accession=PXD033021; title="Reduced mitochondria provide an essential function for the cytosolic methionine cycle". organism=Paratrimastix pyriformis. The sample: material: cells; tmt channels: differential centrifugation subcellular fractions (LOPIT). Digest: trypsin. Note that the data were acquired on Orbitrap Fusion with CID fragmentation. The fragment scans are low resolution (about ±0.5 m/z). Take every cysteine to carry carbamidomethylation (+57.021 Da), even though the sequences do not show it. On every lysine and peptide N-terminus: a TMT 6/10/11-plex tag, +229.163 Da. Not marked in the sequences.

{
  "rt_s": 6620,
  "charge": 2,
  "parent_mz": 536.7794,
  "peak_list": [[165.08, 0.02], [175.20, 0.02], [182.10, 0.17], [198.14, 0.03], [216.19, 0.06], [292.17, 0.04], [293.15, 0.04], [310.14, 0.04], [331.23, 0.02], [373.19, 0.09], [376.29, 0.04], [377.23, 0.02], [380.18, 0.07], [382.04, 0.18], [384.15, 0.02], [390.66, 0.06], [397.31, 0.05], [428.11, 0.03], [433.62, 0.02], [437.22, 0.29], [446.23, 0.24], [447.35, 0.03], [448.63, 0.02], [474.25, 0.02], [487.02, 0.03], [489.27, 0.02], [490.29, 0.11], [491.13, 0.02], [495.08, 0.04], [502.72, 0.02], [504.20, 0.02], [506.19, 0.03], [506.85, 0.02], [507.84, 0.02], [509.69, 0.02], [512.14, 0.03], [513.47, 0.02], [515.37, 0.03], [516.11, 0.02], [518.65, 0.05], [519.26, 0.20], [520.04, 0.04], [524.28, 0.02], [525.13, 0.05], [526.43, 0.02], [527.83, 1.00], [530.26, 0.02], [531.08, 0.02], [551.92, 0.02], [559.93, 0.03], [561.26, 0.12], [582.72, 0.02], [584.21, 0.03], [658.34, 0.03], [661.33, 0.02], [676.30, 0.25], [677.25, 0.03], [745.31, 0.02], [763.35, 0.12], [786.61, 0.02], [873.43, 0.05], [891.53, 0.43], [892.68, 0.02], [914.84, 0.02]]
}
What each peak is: 527.83 = precursor-18^2+; 891.53 = b6; 676.30 = b4; 182.10 = y1; 763.35 = b5; 561.26 = b3; 490.29 = b2; 380.18 = y3-17; 397.31 = y3; 873.43 = b6-18; 293.15 = y2-17; 292.17 = y2-18; 310.14 = y2; 495.08 = y4-17; 512.14 = y4; 677.25 = b4 M+1; 658.34 = b4-18; 745.31 = b5-18; 491.13 = b2 M+1; 892.68 = b6 M+1
Proposed peptide: FLADSQY
Confidence: high, 99%
Close rivals: none
Elemental formula: C47[13C]4H74N9[15N]O15 | Precursor mass error: +0.3 ppm | Matched intensity: 57% | Bonds covered: 5 of 6 | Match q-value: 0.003 | From protein: 4-alpha-glucanotransferase (PAPYR_1866, A0ABQ8UTR8) | Peptide ends: one end was not made by the enzyme